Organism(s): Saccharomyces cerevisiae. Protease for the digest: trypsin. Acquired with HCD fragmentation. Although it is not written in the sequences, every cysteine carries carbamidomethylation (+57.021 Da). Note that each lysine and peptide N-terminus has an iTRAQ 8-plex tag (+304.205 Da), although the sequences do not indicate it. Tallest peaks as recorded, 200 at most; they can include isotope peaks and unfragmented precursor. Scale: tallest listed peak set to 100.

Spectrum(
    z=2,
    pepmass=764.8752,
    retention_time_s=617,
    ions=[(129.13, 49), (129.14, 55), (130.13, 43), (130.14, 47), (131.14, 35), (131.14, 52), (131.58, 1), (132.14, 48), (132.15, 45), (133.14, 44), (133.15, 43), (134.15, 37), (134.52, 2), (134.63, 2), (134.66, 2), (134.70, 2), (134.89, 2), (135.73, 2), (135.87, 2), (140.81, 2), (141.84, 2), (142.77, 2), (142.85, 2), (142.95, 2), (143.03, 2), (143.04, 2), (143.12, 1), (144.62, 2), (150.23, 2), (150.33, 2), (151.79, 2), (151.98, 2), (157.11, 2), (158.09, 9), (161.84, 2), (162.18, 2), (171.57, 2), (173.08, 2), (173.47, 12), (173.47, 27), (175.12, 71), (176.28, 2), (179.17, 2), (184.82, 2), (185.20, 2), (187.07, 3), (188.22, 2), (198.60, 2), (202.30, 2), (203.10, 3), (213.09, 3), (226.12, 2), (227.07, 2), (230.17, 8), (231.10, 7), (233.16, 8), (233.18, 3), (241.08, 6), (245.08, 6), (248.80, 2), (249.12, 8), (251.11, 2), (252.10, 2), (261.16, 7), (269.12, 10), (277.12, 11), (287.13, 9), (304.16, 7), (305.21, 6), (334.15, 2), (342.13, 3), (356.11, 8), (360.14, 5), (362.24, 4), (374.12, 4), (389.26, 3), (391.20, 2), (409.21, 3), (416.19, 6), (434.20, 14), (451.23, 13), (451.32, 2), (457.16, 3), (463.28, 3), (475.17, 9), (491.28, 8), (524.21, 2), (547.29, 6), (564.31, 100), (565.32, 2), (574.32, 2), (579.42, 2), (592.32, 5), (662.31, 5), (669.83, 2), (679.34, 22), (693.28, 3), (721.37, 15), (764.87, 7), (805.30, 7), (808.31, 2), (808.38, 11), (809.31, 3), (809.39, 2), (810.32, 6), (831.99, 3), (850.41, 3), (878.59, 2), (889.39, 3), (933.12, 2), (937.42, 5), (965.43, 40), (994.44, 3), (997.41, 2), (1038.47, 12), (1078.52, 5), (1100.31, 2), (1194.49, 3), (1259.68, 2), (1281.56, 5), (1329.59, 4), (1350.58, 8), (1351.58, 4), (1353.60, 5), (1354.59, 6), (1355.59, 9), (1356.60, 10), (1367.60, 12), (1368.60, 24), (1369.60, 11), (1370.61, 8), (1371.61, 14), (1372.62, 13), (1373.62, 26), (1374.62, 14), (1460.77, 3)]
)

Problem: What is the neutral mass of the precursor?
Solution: M = (m/z − 1.00728) × 2 = 1527.736 Da.

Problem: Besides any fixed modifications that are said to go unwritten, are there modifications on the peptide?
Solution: The answer is no.

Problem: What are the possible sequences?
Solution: GETEEDIFER
Confidence: 0.99
Alternative assignments: n/a

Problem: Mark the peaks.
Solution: y1-H2O (157.11); y1-NH3 (158.09); y1 (175.12); y2-NH3 (287.13); y2 (304.16); cleaved tag (305.21); int ETE-H2O (342.13); int EED-H2O (356.11); int ETE (360.14); b1 (362.24); int EED (374.12); y3-NH3 (434.20); y3 (451.23); a2 (463.28); int TEED (475.17); b2 (491.28); y4-NH3 (547.29); y4 (564.31); y4 13C (565.32); b3-H2O (574.32); b3 (592.32); y5-NH3 (662.31); y5 (679.34); b4 (721.37); parent++ (764.87); y6 (808.38); y6 13C (809.39); b5 (850.41); y7 (937.42); b6 (965.43); y8 (1038.47); b7 (1078.52)

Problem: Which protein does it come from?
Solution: Uncharacterized protein YNL108C (YNL108C, P53929), residues 132 to 141.

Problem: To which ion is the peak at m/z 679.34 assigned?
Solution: The m/z 679.34 peak is y5, meaning the last 5 residues (DIFER), charge 1+.

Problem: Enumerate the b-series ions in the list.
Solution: b1, b2, b3, b4, b5, b6 and b7.